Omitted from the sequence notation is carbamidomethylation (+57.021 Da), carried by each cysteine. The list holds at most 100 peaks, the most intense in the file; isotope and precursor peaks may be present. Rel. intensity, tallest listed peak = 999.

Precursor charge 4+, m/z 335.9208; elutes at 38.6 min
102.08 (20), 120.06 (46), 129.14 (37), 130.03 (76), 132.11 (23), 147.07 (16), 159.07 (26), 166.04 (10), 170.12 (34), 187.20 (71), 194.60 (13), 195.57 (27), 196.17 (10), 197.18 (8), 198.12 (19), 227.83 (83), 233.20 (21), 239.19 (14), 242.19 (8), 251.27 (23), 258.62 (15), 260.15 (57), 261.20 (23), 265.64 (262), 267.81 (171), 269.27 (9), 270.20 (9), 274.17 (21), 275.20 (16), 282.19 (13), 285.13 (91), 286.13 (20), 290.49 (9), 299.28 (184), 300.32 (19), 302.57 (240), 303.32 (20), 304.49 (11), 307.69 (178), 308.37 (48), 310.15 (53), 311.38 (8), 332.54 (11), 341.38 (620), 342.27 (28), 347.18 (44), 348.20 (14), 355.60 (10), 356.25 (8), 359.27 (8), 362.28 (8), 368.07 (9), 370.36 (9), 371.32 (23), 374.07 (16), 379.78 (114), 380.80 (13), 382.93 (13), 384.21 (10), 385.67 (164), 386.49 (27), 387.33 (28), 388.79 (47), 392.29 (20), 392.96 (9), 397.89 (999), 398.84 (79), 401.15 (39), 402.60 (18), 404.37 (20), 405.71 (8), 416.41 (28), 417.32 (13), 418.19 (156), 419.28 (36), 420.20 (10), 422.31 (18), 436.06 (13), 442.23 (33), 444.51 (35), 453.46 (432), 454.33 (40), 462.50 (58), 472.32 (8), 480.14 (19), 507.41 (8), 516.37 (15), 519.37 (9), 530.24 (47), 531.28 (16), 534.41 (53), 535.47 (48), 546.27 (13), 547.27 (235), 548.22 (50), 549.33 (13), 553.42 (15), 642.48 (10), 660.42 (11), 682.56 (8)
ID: WCAEIFHHLK [99%]
Calculated monoisotopic mass: 1339.6496 Da
Error: +3.4 ppm
Cleavages seen: 7 of 9
Protein match: phosphopyruvate hydratase (eno02, Q9LEK7)
Position in protein: 184-193
Fragment annotation: 260.15 -> y2; 534.41 -> y4; 267.81 -> y4++; 341.38 -> y5++; 227.83 -> y5+++; 397.89 -> y6++; 265.64 -> y6+++; 462.50 -> y7++; 385.67 -> y9+++; 347.18 -> b2; 418.19 -> b3; 547.27 -> b4; 453.46 -> y7-H2O++; 379.78 -> y9-H2O+++; 120.06 -> imm. F; 419.28 -> b3 iso1; 548.22 -> b4 iso1

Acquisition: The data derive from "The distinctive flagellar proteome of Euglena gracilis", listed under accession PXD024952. Taxon: Euglena gracilis. Experimental condition: strain: Z1; medium: Hutner's medium; material: flagellar fraction. The protease here was trypsin. Fragment spectra were generated by CID and measured on LTQ Orbitrap Velos. Fragment masses are of low resolution, good to about 0.5 m/z.